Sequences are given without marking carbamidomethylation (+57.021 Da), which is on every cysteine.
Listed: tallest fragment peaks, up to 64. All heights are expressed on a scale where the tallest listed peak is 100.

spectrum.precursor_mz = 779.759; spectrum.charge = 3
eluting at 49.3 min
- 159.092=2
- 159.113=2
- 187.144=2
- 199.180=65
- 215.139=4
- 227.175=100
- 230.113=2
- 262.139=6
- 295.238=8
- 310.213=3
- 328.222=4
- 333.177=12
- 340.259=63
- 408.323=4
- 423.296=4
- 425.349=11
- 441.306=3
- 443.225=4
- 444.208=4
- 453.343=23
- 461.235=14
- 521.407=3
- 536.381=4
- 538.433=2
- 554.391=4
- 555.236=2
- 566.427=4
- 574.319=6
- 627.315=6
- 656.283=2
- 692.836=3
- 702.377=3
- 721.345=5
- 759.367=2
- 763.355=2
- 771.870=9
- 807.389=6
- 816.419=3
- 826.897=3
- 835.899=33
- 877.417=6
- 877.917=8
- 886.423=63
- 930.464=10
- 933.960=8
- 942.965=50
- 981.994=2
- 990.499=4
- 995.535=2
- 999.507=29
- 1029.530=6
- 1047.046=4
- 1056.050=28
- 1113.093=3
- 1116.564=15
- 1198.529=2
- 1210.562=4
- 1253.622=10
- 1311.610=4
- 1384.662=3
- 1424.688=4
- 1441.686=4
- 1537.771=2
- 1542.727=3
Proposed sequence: LLLLLTGATGMHSVNNQIQADK - 0.99
Modifications: none
Elemental formula: C101H173N29O32S
Theoretical neutral mass: 2336.2522 Da
Bond coverage: 19 of 21
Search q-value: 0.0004
Residues whose order the peaks leave open: D21-K22
Ion assignments: 227.175 b_2 | 199.180 a_2 | 340.259 b_3 | 886.423 y_17(2+) | 942.965 y_18(2+) | 835.899 y_16(2+) | 999.507 y_19(2+) | 1056.050 y_20(2+) | 453.343 b_4 | 1116.564 y_10 | 461.235 y_4 | 333.177 y_3 | 425.349 a_4 | 930.464 y_8 | 1253.622 y_11 | 771.870 y_14(2+) | 933.960 y_18-H2O(2+) | 877.917 y_17-NH3(2+) | 262.139 y_2 | 627.315 y_11(2+) | 807.389 y_15(2+) | 877.417 y_17-H2O(2+) | 574.319 y_5 | 1029.530 y_9 | 721.345 y_13(2+) | 1441.686 y_13 | 443.225 y_4-H2O | 444.208 y_4-NH3 | 990.499 y_19-H2O(2+) | 1047.046 y_20-H2O(2+) | 566.427 b_5 | 215.139 int(LT) | 328.222 int(LLT) | 816.419 y_7 | 441.306 int(LLLT) | 310.213 int(LLT-H2O) | 1542.727 y_14 | 826.897 y_16-H2O(2+) | 702.377 y_6 | 692.836 y_12(2+) | 1384.662 y_12 | 538.433 a_5 | 187.144 int(LT-CO) | 763.355 y_14-NH3(2+) | 230.113 int(TGA)

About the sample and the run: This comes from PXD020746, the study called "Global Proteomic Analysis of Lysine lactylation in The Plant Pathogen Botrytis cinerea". Proteome-wide survey of lysine lactylation in the necrotrophic plant pathogen Botrytis cinerea. Mycelial proteins from a pooled set of cultures were digested, lactylated peptides were enriched with a pan anti-lactyllysine antibody and identified by LC-MS/MS; there is no comparison between conditions. The sample: organism: Botrytis cinerea; strain: B05.10; material: mycelium; genotype: wild type; medium: YEPD; extract: anti-lactyllysine enriched tryptic peptides. Proteins were cut into peptides with trypsin. Data were collected with HCD fragmentation on Q Exactive HF.